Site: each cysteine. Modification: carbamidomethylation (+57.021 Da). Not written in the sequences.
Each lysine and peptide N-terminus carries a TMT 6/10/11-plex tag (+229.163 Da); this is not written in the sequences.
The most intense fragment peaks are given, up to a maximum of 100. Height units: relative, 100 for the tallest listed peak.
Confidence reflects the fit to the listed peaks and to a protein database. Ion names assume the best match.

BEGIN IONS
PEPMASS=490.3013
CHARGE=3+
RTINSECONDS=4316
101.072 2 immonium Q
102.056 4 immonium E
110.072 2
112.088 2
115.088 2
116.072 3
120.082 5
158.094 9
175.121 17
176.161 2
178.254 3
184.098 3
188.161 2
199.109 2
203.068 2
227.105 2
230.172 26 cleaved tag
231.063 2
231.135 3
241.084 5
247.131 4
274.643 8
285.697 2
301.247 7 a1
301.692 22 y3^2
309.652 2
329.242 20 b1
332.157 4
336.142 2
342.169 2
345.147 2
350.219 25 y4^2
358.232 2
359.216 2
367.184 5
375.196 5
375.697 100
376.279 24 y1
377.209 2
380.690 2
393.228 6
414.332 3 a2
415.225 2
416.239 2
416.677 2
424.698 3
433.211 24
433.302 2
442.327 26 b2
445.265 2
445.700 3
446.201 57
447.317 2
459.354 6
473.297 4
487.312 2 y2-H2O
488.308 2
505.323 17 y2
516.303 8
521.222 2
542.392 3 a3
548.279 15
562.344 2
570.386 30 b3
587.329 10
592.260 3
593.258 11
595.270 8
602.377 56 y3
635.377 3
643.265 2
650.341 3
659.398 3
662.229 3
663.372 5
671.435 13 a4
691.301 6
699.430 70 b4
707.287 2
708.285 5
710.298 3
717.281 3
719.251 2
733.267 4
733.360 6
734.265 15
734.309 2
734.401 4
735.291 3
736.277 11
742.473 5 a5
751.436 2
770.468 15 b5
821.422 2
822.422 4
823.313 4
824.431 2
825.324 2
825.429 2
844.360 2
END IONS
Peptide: VIQEAPPEK
Posterior probability: 99%
Formula: C61[13C]8H115N13[15N]2O19; Theoretical neutral mass: 1467.8703 Da; Precursor mass error: +8.0 ppm; From protein: Cobyrinate a,c-diamide synthase (cbiA, Q24Q43); Residues: 234-242; Species: Desulfitobacterium hafniense; Observed mass: 1467.882 Da

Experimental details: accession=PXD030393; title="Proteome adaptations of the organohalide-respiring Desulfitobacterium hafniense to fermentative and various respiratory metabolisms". Taxon: Desulfitobacterium hafniense DCB-2. The sample: strain: DCB-2; material: cells; extract: OFF-Gel peptide fraction; fraction: 01. Enzyme: trypsin. The instrument was Orbitrap Fusion Lumos, and the fragmentation method was HCD.